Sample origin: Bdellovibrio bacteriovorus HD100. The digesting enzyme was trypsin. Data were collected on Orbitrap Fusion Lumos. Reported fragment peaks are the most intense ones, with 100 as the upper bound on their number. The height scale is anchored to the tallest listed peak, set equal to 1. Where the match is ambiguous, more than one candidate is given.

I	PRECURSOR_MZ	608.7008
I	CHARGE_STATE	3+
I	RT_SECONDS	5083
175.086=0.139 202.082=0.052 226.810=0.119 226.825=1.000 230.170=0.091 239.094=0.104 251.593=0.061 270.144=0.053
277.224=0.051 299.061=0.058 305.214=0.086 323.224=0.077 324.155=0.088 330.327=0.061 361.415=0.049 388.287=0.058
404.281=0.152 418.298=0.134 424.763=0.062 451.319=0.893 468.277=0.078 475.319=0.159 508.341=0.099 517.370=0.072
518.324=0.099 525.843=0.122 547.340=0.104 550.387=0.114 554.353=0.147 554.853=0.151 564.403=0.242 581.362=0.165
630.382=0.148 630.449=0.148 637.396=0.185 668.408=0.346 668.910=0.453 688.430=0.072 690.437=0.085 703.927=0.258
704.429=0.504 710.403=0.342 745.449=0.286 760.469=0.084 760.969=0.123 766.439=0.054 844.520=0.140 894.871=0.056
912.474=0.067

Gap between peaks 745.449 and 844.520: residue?
Spacing 99.071 -> valine (V), residue mass 99.068.

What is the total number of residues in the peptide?
The peptide has 11 residues.

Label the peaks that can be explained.
451.32 is y1 +K[+304.2071], 637.40 is y2 +W, 766.44 is y3 +E, 404.28 is b1 +[+304.2071]-V, 518.32 is b2 +N, 688.43 is b4 +LG, 745.45 is b5 +G, 844.52 is b6 +V, 305.21 is whole tag

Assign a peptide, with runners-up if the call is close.
[+304.2071]-VNLGGVTLEWK[+304.2071] (99%)

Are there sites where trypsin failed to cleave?
No missed sites.

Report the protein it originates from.
Putative membrane protein (Bd3258, Q6MIA8), residues 132 to 142.

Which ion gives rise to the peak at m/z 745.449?
m/z 745.449 corresponds to b5, i.e. the first 5 residues (VNLGG), charge 1+.